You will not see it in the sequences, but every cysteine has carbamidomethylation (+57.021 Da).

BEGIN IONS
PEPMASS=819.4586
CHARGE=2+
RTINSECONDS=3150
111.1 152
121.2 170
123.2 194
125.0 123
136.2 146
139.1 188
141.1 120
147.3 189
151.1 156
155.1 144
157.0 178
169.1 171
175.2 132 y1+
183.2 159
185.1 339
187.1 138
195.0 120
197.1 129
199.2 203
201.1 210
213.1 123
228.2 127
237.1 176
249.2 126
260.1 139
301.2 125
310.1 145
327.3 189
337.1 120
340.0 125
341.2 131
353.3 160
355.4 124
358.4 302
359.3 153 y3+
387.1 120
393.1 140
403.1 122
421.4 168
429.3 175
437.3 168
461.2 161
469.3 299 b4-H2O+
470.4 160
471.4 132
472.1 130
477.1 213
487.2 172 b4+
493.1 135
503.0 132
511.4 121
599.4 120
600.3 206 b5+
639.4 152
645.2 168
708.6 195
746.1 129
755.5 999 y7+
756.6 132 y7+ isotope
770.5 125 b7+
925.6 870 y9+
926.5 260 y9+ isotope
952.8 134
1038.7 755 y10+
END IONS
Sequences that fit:
1. EIEDIIGIPALDAIR - high
Monoisotopic mass: 1636.9036 Da
Mass error: -0.6 ppm
Measured neutral mass: 1636.903 Da

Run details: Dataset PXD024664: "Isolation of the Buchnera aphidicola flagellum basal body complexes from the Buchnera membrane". Sample source (organism): Buchnera aphidicola str. APS (Acyrthosiphon pisum). Tests a procedure to isolate flagellum basal body complexes from the membrane of the aphid endosymbiont Buchnera aphidicola. Samples were taken at five successive purification steps (lysate, pH 10, first spin, third spin, final pellet) and analysed by proteomics to follow the enrichment of flagellum-related proteins. Experimental condition: strain: APS (symbiont of Acyrthosiphon pisum); material: Buchnera cells isolated from pea aphids; host: Acyrthosiphon pisum line LSR1, 4th instar. Digested with trypsin. Data acquired on Orbitrap Fusion. Fragment tolerance: 0.5 m/z.